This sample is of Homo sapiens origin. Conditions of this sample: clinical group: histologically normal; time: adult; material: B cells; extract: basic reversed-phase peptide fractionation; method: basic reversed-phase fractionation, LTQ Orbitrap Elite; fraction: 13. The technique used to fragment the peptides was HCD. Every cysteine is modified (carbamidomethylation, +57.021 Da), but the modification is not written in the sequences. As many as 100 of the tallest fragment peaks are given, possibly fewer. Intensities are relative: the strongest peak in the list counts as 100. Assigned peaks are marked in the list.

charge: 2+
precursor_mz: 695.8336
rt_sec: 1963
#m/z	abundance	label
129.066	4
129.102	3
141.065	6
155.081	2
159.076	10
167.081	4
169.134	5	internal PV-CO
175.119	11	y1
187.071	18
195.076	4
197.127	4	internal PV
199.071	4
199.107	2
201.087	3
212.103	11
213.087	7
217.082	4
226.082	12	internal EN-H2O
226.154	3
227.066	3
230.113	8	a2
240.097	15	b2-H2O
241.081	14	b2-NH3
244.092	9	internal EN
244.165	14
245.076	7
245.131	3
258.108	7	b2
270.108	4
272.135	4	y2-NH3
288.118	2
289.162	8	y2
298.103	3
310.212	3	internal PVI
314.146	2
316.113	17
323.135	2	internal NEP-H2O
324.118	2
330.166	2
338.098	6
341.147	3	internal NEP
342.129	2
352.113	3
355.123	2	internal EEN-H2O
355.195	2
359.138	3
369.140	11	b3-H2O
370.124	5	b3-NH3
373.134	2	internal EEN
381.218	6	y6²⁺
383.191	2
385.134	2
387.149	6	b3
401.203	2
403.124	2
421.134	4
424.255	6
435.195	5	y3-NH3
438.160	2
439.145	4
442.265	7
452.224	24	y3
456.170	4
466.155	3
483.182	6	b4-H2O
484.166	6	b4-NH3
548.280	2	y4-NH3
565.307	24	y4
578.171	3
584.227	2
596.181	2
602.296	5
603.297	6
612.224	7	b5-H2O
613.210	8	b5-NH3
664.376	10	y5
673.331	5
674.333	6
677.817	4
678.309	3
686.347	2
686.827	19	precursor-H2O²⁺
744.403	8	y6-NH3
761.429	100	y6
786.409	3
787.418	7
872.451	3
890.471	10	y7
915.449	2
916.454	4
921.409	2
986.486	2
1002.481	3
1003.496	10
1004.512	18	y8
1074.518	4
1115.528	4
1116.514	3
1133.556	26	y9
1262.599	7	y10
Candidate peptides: {"QEENEPVIYNR": "99%"}
Mods: none; Molecular formula: C59H91N17O22; Protein: Serine beta-lactamase-like protein LACTB, mitochondrial (LACTB, P83111); Protein positions: 361-371